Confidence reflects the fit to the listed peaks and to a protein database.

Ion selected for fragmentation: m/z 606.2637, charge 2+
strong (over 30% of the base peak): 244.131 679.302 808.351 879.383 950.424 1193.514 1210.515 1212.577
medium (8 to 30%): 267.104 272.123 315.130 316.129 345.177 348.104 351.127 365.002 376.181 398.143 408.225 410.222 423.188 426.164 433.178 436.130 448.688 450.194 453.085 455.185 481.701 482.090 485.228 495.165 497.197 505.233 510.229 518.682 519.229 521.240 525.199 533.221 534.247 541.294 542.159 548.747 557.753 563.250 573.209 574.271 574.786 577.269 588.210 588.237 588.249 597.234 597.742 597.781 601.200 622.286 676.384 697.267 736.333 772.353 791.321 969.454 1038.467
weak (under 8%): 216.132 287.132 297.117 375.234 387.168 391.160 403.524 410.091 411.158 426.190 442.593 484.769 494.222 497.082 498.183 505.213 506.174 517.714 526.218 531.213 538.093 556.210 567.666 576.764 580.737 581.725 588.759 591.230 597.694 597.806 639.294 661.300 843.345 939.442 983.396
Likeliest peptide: SSSAAEGGAMESK - 99%
Chemical formula: C46H78N14O22S
Mass error: -0.6 ppm
Backbone bonds with an ion: 7 of 12
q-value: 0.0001
From protein: Protein kinase C-like 1 (PKC1, P24583)
Residues the ladder does not order: G8-A9, M10-K13
Peak annotations: 494.222 (y(4)), 622.286 (y(6)), 679.302 (y(7)), 808.351 (y(8)), 879.383 (y(9)), 950.424 (y(10)), 519.229 (y(11)++), 533.221 (b(6)), 216.132 (y(2)-H2O), 345.177 (y(3)-H2O), 661.300 (y(7)-H2O), 791.321 (y(8)-NH3), 510.229 (y(11)-H2O++), 315.130 (b(4)-H2O), 597.742 (prec-NH3++), 272.123 (int AAE)

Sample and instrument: Origin (species): Saccharomyces cerevisiae. Experimental condition: strain: BY4741; material: isolated vacuoles; genotype: vps35 deletion; time: stationary phase. Proteins were proteolysed with trypsin. Acquired on timsTOF Pro.